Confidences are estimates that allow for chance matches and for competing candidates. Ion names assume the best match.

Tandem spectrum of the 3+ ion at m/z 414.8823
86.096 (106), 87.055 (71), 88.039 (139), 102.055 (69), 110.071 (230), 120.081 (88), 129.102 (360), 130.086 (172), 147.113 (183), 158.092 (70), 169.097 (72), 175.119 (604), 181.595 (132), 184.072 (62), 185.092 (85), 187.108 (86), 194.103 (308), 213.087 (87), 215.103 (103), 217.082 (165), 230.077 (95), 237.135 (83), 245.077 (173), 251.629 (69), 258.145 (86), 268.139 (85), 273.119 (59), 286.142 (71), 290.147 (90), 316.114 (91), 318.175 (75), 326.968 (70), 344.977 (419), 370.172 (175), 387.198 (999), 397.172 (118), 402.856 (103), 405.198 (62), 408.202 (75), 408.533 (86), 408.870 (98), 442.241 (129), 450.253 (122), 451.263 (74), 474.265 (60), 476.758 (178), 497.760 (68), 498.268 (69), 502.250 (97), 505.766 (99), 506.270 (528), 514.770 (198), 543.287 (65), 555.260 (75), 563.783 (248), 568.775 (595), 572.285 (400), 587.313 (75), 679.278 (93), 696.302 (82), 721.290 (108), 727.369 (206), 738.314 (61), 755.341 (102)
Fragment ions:
572.285 y10++
129.102 y1-H2O
110.071 H immonium
514.770 y9++
147.113 y1
130.086 y1-NH3
88.039 D immonium
450.253 y4
397.172 b4-H2O
86.096 L/I immonium
215.103 b2
505.766 y9-H2O++
316.114 DEA internal
187.108 a2
587.313 y5
102.055 E immonium
Best hit: VDEALQHTTTK
How sure: firm, 99%
Modifications: none | Formula: C52H87N15O20 | Error: -0.1 ppm | Explained intensity: 25% | Cleavages seen: 5 of 10 | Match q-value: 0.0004 | Taxon: Homo sapiens | Termini: one end was not made by the enzyme

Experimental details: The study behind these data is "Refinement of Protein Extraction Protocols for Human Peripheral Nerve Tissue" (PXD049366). The specimen is from Homo sapiens. Cleaved with trypsin. The mass spectrometer used was Orbitrap Eclipse, with HCD as the fragmentation method.